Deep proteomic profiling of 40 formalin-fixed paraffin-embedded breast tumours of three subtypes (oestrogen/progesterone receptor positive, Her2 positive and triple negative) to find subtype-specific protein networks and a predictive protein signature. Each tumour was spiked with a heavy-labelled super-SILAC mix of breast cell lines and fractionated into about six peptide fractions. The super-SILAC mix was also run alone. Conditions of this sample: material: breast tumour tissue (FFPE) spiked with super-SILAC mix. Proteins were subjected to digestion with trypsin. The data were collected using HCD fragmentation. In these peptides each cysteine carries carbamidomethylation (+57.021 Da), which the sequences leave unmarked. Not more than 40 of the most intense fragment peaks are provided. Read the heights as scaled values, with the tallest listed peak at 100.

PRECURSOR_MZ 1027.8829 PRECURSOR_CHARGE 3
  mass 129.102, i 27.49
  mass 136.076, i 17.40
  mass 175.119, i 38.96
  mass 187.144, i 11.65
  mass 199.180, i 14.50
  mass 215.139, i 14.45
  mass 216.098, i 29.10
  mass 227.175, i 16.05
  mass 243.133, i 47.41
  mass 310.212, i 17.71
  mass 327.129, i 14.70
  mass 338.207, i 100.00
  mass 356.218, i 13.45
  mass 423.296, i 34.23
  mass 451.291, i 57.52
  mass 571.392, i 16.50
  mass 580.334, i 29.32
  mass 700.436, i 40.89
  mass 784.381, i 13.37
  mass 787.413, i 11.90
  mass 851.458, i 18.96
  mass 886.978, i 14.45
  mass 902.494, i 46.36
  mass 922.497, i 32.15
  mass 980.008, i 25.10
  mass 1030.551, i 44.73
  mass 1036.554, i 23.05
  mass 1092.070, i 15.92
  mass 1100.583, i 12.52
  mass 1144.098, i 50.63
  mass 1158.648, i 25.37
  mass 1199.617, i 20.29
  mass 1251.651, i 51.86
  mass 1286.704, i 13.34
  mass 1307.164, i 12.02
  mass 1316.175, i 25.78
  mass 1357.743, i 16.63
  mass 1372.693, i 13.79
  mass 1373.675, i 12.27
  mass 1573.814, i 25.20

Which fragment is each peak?
175.119 → y1 +R
571.392 → y5
700.436 → y6 +E
902.494 → y8 +SD
1030.551 → y9 +Q
1158.648 → y10 +K
1286.704 → y11 +Q
1357.743 → y12 +A
1573.814 → y14 +SE
787.413 → y14 2+
851.458 → y15 2+ +K
886.978 → y16 2+ +A
922.497 → y17 2+ +A
980.008 → y18 2+ +D
1036.554 → y19 2+ +L
1100.583 → y20 2+ +Q
1144.098 → y21 2+ +S
1251.651 → y23 2+ +SQ
1316.175 → y24 2+ +E
338.207 → b3 +(pyro)-QLL
451.291 → b4 +L
580.334 → b5 +E
1092.070 → y20-NH3 2+
1199.617 → y22-NH3 2+
1307.164 → y24-H2O 2+
310.212 → a3
423.296 → a4
199.180 → internal-LL-CO
215.139 → internal-LE-CO
216.098 → internal-SQ
227.175 → internal-LL
243.133 → internal-LE
356.218 → internal-LLE

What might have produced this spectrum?
(pyro)-QLLLESQSQLDAAKSEAQKQSDELALVR (99%)

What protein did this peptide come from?
Ribosome-binding protein 1 (RRBP1, Q9P2E9), residues 1228 to 1255.

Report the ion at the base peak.
That peak, m/z 338.207, is b3: the first 3 residues (QLL), charge 1+.

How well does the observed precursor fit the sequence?
Calculation gives m/z 1027.8736, hence an error of +9.0 ppm.

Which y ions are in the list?
y1, y5, y6, y8, y9, y10, y11, y12, y14, y15, y16, y17, y18, y19, y20, y21, y23 and y24.